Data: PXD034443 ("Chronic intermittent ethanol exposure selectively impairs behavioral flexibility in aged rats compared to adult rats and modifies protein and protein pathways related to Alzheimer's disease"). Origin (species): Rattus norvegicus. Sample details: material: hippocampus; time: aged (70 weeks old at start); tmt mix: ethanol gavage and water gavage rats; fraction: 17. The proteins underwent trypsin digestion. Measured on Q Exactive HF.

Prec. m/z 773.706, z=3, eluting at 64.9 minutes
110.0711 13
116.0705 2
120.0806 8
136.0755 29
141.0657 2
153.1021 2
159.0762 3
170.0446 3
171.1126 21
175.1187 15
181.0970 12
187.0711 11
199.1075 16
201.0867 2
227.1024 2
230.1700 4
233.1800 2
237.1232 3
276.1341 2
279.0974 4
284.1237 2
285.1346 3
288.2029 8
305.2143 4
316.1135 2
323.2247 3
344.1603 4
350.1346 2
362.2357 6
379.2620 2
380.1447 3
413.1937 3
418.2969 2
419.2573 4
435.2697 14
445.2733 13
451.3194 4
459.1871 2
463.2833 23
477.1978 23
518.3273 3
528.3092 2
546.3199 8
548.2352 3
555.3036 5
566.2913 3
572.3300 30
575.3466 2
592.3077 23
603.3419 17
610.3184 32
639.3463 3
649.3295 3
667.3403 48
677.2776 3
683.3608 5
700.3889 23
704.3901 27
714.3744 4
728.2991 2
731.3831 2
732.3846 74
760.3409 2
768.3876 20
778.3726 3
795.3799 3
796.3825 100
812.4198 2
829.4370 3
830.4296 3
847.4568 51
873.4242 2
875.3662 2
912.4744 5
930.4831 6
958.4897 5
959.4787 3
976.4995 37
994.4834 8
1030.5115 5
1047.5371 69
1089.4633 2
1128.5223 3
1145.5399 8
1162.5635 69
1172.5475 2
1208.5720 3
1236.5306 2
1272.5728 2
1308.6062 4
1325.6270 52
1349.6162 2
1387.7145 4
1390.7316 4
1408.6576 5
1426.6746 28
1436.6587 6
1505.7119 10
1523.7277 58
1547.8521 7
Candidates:
* [TMTpro]-GTM[Oxidation]GEPTYDAEFQHFLR (0.99)
Theoretical neutral mass: 2318.0962 Da
Bonds covered: 16 of 16
Order not fixed by the main ion series: none
Annotated peaks: 796.3825: b5+, 732.3846: b5-CH4SO+, 1047.5371: y8+, 1162.5635: y9+, 1523.7277: y12+, 1325.6270: y10+, 847.4568: y6+, 667.3403: b4+, 976.4995: y7+, 610.3184: b3+, 572.3300: y4+, 136.0755: imm. Y, 1426.6746: y11+, 463.2833: b2+, 700.3889: y5+, 477.1978: int. PTYD, 592.3077: b3-H2O+, 171.1126: int. PT-CO, 768.3876: a5+, 603.3419: b4-CH4SO+, 199.1075: int. PT, 175.1187: y1+, 435.2697: y3+, 110.0711: imm. H, 445.2733: b2-H2O+, 181.0970: int. PT-H2O, 187.0711: int. GE, 1505.7119: y12-H2O+, 120.0806: imm. F, 994.4834: b7+, 1145.5399: y9-NH3+, 546.3199: b3-CH4SO+, 288.2029: y2+, 362.2357: b1+, 930.4831: b7-CH4SO+, 555.3036: y4-NH3+, 683.3608: y5-NH3+, 1408.6576: y11-H2O+, 1030.5115: y8-NH3+, 958.4897: y7-H2O+, 279.0974: int. YD, 305.2143: whole tag, 1308.6062: y10-NH3+, 830.4296: y6-NH3+, 159.0762: int. GE-CO, 778.3726: b5-H2O+, 285.1346: int. HF, 1208.5720: b9-CH4SO+, 959.4787: y7-NH3+, 829.4370: b6-CH4SO+, 548.2352: int. PTYDA, 677.2776: int. PTYDAE, 639.3463: a4+, 413.1937: int. FQH, 649.3295: b4-H2O+, 380.1447: int. TYD, 1272.5728: b9+, 284.1237: int. GEP, 350.1346: int. YDA, 316.1135: int. DAE, 201.0867: int. AE, 276.1341: int. FQ, 227.1024: int. EP